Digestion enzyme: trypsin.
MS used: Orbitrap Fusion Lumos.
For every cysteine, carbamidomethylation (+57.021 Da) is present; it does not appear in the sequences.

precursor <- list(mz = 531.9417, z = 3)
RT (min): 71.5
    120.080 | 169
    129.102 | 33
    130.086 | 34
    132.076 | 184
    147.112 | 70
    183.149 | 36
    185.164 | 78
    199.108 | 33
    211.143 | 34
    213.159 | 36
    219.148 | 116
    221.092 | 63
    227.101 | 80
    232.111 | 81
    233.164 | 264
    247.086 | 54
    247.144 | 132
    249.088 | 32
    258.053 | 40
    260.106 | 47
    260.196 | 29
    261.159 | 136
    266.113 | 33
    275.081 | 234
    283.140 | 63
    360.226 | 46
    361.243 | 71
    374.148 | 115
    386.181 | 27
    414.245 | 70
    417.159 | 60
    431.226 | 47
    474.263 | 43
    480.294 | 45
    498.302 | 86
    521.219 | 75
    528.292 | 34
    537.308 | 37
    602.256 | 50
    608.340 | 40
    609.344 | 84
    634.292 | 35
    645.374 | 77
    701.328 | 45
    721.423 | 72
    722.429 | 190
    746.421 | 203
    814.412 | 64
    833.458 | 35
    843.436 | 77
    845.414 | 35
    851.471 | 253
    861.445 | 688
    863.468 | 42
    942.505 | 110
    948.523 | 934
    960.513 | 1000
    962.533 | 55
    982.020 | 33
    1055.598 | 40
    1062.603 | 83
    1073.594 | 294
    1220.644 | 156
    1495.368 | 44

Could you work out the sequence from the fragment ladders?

A neutral mass of 1592.803 Da follows from the precursor at m/z 531.9417 with charge 3+.

From the C-terminus, the y series, with water plus one proton (19.018) as its origin:
y1 147.112: +128.094 = K
y2 260.196: +113.084 = L/I
y3 361.243: +101.047 = T
y4 498.302: +137.059 = H
y5 645.374: +147.072 = F
y6 746.421: +101.047 = T
y7 861.445: +115.024 = D
y8 960.513: +99.068 = V
y9 1073.594: +113.081 = L/I
What is left from the last y ion to MH+: 520.22 = a stretch of undetermined residues

The b series is read from the N-terminus and starts from a proton (1.007):
b2 275.081: +274.074 = possibly C(+57.02) + N (order not shown)
b3 374.148: +99.067 = V
b4 521.219: +147.071 = F
b5 634.292: +113.073 = L/I

What the steps support is (274.074 Da)VFLVDTFHTLK; they leave the rest open. I and L are not distinguished.

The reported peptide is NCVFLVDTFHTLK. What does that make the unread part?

- NC(+57.02): calculated 274.074, observed 274.074
Whole peptide: calculated 1592.802 Da, measured 1592.803.

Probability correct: 99%
Annotation: 120.080: immonium F, 129.102: y1-H2O, 130.086: y1-NH3, 147.112: y1, 185.164: int LV-CO, 213.159: int LV, 219.148: int VF-CO, 232.111: int CV-CO, 233.164: int FL-CO, 247.086: a2, 247.144: int VF, 258.053: b2-NH3, 260.106: int CV, 260.196: y2, 261.159: int FL, 275.081: b2, 360.226: int VFL, 361.243: y3, 374.148: b3, 386.181: int TFH, 431.226: y7²⁺, 480.294: y4-H2O, 498.302: y4, 521.219: b4, 528.292: y9-H2O²⁺, 537.308: y9²⁺, 634.292: b5, 645.374: y5, 746.421: y6, 843.436: y7-H2O, 861.445: y7, 942.505: y8-H2O, 960.513: y8, 1055.598: y9-H2O, 1073.594: y9